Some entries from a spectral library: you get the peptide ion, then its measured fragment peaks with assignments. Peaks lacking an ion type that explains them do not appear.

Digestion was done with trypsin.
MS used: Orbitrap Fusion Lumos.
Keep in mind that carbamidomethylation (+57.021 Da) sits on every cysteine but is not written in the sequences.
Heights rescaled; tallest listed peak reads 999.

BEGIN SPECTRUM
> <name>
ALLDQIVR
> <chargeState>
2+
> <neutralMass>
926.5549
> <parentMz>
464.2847
MZ,Relative intensity,label
157.134,590,a2
175.119,130,y1
185.129,276,b2
185.165,17,IV-28 internal
199.181,71,LL-28 internal
201.124,42,LD-28 internal
213.161,13,IV internal
227.176,18,LL internal
229.119,26,LD internal
244.093,46,DQ internal
257.161,34,y2-17
274.188,100,y2
357.177,104,LDQ internal
370.246,14,y3-17
387.272,68,y3
470.261,28,LLDQ internal
497.319,28,y4-18
498.305,59,y4-17
515.330,449,y4
613.334,47,y5-17
630.357,681,y5
726.417,25,y6-17
743.442,999,y6
856.525,37,y7
END SPECTRUM
Confidence: 99%